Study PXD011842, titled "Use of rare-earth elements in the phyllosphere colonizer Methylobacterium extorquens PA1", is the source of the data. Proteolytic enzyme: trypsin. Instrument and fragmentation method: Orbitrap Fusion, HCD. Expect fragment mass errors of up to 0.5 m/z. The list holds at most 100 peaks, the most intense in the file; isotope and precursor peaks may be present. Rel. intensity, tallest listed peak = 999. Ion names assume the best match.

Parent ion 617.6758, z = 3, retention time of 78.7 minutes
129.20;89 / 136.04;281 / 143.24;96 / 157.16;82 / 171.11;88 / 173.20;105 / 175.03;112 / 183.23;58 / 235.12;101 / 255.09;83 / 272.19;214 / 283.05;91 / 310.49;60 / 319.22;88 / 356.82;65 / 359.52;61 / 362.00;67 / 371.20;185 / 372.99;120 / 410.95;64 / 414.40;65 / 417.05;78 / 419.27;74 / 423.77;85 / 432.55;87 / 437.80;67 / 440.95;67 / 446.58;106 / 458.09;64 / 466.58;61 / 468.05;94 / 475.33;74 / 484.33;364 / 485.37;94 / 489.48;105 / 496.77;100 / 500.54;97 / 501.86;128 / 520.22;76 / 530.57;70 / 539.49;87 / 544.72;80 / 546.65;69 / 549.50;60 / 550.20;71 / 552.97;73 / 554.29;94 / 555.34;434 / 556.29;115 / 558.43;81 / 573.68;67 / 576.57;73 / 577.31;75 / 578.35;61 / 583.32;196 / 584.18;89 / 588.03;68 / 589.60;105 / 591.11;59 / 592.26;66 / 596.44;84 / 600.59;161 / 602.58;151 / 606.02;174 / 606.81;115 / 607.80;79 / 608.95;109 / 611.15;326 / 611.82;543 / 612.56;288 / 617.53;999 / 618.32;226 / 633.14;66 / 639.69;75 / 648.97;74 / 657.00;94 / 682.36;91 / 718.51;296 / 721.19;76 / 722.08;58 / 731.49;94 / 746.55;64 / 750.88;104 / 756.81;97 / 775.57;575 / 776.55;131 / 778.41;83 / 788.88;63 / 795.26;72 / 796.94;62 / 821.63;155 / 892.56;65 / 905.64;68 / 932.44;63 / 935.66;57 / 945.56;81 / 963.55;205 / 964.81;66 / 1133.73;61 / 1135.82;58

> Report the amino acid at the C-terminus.
Arginine (R)

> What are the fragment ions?
y1 = 175.03, y2 = 272.19, y3 = 371.20, y4 = 484.33, y5 = 555.34, y6 = 718.51, y7 = 775.57, b7 = 682.36, b9 = 892.56, b10 = 963.55, b12 = 1133.73, b13^2 = 648.97, y1-18 = 157.16, parent-18^3 = 611.82, Imm-Y = 136.04, y4 M+1 = 485.37, y5 M+1 = 556.29, y7 M+1 = 776.55

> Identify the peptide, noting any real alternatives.
GSDIAHTPLALGYALVPR
Confidence in the match: 99%
Lower-ranked matches: -

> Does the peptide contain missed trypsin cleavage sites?
No missed sites.

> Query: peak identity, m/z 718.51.
It is y6 at m/z 718.51: the last 6 residues (YALVPR), charge 1+.

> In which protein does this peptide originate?
Aminopeptidase (TK0001_0833, A0A2N9AJ98), residues 219 to 236 (not unique: other genes encoding it, 1).

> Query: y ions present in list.
y1, y2, y3, y4, y5, y6 and y7.